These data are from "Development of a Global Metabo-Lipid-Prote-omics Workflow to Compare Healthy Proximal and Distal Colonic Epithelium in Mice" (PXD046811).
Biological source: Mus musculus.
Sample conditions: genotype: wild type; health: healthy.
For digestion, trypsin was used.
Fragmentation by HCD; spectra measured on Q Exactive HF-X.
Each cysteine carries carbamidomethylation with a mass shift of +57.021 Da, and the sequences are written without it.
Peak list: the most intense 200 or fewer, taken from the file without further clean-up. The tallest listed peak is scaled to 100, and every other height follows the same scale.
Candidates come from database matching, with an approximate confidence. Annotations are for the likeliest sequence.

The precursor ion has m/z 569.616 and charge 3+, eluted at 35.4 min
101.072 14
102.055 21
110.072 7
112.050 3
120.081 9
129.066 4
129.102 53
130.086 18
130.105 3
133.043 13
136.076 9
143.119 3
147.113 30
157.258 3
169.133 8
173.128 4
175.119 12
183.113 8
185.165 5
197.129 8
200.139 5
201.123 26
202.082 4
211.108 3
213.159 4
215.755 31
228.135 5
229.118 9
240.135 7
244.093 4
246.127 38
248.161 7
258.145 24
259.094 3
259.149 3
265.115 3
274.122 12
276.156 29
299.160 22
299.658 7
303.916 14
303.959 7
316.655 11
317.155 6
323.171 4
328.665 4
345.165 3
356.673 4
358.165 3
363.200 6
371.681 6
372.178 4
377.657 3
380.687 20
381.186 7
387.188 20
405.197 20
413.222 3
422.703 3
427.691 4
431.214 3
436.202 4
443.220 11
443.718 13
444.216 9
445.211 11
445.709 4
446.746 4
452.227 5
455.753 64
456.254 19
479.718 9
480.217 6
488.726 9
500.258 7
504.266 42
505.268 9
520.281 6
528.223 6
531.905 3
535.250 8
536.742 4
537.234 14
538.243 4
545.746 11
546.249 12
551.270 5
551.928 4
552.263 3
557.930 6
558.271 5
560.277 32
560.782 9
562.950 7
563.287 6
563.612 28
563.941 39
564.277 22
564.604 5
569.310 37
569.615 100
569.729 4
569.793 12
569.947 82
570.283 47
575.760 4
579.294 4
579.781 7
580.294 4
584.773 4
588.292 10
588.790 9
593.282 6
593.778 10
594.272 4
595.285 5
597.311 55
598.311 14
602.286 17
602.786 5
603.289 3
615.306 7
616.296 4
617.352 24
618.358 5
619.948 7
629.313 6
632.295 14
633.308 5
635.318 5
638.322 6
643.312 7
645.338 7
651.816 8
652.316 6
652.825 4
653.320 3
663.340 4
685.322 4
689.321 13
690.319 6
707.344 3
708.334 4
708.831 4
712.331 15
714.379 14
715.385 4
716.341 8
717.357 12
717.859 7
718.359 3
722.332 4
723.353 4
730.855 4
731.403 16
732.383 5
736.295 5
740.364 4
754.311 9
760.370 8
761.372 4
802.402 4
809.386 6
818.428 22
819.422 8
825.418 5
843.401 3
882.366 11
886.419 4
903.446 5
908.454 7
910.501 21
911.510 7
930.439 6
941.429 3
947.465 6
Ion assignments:
y1 +K 147.113
y2 +E 276.156
y3 +E 405.197
y4 +V 504.266
y5 +L 617.352
y6 +N 731.403
y7 +S 818.428
y8 +E 947.465
y12^2+ 717.357
b2 +CL 274.122
b5 +KKD 645.338
b5^2+ 323.171
b6 +D 760.370
b6^2+ 380.687
b7^2+ +E 445.211
b8^2+ +S 488.726
b9^2+ +N 545.746
b10^2+ +L 602.286
b11^2+ +V 651.816
b12^2+ +E 716.341
y1-H2O 129.102
y1-NH3 130.086
y2-H2O 258.145
y3-H2O 387.188
y6-NH3 714.379
y8-NH3 930.439
b6-H2O^2+ 371.681
b6-NH3^2+ 372.178
b7-H2O^2+ 436.202
b8-H2O^2+ 479.718
b9-H2O^2+ 536.742
b9-NH3^2+ 537.234
b10-H2O^2+ 593.282
b10-NH3^2+ 593.778
b11-NH3^2+ 643.312
b12-H2O^2+ 707.344
a1 133.043
a2 246.127
precursor-H2O^3+ 563.612
precursor-NH3^3+ 563.941
precursor^3+ 569.615
int(LV-CO) 185.165
int(NL-CO) 200.139
int(VE-CO) 201.123
int(SN) 202.082
int(VE-H2O) 211.108
int(LV) 213.159
int(NL) 228.135
int(VE) 229.118
int(EE) 259.094
E immonium 102.055
y1-H2O isotope 130.105
y2-H2O isotope 259.149
b6^2+ isotope 381.186
b7^2+ isotope 445.709
b8-H2O^2+ isotope 480.217
y4 isotope 505.268
b9^2+ isotope 546.249
precursor-NH3^3+ isotope 564.277
precursor^3+ isotope 569.947
precursor^3+ 2nd isotope 570.283
b10^2+ isotope 602.786
b10^2+ 2nd isotope 603.289
y5 isotope 618.358
b11^2+ isotope 652.316
y6-NH3 isotope 715.385
y12^2+ isotope 717.859
y12^2+ 2nd isotope 718.359
b6 isotope 761.372
Top candidate: CLKKDDESNLVEEK (prob. 0.99)
Calculated mass: 1705.8193 Da | Share of listed intensity explained: 54% | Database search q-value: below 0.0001 | Protein match: Kinesin light chain 1 (Klc1, O88447) | Order not fixed by the main ion series: C1-L2, K3-D5